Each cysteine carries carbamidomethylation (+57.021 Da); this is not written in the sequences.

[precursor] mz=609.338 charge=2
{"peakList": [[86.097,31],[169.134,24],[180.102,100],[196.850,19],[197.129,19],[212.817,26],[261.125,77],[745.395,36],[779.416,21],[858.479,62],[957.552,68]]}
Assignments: {"y(9)+": 858.479, "y(10)+ +V": 957.552, "b(2)+ +IM[+15.9949]": 261.125, "b(7)+": 745.395, "b(2)-CH4SO+": 197.129, "imm(L/I)": 86.097}
Call: IM[+15.9949]VLTNGAGGIR (90%)
Molecular formula: C51H92N16O16S
Theoretical neutral mass: 1216.6598 Da
Intensity explained: 61%
Bonds covered: 3 of 11

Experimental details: The analysed material came from Microbacterium sp. Recorded for this sample: strain: Viu2A. Proteins were cut into peptides with trypsin. MS/MS acquired on Q Exactive HF.